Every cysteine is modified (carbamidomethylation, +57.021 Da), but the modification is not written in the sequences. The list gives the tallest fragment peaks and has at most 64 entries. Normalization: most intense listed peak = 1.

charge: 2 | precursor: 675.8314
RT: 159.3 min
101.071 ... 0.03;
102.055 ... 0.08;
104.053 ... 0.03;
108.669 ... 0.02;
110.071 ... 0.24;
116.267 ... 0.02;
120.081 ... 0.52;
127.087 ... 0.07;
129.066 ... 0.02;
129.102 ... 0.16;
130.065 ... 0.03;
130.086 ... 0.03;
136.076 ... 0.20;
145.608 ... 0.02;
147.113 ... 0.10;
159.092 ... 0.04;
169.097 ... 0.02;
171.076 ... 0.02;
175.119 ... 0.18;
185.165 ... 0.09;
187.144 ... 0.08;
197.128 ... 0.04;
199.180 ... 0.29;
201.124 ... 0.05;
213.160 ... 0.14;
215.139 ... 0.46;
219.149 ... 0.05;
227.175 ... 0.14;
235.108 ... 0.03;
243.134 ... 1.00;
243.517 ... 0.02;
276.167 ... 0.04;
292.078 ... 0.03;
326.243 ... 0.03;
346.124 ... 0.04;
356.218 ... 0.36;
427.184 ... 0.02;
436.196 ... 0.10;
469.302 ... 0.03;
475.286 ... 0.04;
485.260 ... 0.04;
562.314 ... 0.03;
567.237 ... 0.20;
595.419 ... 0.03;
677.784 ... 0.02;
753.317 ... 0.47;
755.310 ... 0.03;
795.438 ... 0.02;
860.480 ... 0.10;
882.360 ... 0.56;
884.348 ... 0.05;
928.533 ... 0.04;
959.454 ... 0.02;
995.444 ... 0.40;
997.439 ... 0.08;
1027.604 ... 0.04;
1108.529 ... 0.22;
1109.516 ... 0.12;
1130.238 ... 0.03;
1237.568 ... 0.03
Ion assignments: Imm-E (102.055), Imm-M (104.053), Imm-W (159.092), y1 (175.119), IL-CO internal (199.180), a2 (215.139), IL internal (227.175), b2 (243.134), y2 (276.167), MC internal (292.078), b3 (356.218), y3 (436.196), b4 (469.302), EILE internal (485.260), y4 (567.237), y5 (753.317), y6 (882.360), y7 (995.444), y8 (1108.529), y9 (1237.568)
What it could be: {"LEILEWMCTR": "confident, 99%"}
Formula: C59H95N15O17S2; Monoisotopic mass: 1349.6472 Da; Mass error: +0.8 ppm; Explained intensity: 63%; Protein's organism: Homo sapiens; Residues whose order the peaks leave open: none

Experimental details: The sample is from Homo sapiens. Experimental condition: strain: LoVo. Protein digestion was performed with trypsin. For these spectra the fragmentation method was HCD.